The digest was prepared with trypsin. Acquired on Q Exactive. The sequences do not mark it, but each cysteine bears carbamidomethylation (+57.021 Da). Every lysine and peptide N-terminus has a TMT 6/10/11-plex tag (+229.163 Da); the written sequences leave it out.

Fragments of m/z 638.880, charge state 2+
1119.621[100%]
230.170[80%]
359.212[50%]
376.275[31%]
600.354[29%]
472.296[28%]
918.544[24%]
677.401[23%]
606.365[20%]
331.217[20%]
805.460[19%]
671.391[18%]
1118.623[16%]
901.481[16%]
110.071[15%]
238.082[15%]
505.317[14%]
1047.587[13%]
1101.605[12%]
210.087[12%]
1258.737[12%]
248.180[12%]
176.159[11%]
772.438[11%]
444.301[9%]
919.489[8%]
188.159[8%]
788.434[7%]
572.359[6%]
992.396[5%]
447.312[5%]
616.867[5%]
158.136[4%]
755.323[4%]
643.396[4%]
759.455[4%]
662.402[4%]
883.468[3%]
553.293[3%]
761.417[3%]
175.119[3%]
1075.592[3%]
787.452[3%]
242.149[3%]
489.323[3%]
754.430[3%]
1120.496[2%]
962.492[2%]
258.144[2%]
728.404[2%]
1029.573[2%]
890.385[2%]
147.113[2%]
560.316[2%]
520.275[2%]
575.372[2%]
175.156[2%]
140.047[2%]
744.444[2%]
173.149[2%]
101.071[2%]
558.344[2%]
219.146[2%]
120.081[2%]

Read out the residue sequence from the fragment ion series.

For the precursor at m/z 638.880 in charge state 2+, the neutral mass is 1275.745 Da.

With water plus a proton (19.018) as the starting point, the y ladder from the C-terminus reads:
y1 376.275: +357.257 = K(+229.16)
y2 505.317: +129.042 = E
y3 606.365: +101.048 = T
y4 677.401: +71.036 = A
y5 805.460: +128.059 = Q
y6 918.544: +113.084 = L/I
Subtracting the last y ion from MH+: 358.21 = E with the terminal +229.16

b series read N-terminus first; origin at a proton (1.007):
b1 359.212: +358.205 = E with the terminal +229.16
b2 472.296: +113.084 = L/I
b3 600.354: +128.058 = Q
b4 671.391: +71.037 = A
b5 772.438: +101.047 = T
b6 901.481: +129.043 = E
MH+ - H2O - last b ion: 357.26 = K(+229.16)

The matched sequence, ELQATEK, has a theoretical mass of 1275.744 Da. These steps cannot tell L from I.

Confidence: secure
Assignments: Imm-Q = 101.071; whole tag = 230.170; internal LQ = 242.149; a1 = 331.217; b1 = 359.212; y1 = 376.275; a2 = 444.301; b2 = 472.296; y2 = 505.317; a3 = 572.359; b3 = 600.354; y3 = 606.365; a4 = 643.396; b4 = 671.391; y4 = 677.401; a5 = 744.444; b5-H2O = 754.430; b5 = 772.438; y5-H2O = 787.452; y5-NH3 = 788.434; y5 = 805.460; b6-H2O = 883.468; b6 = 901.481; y6 = 918.544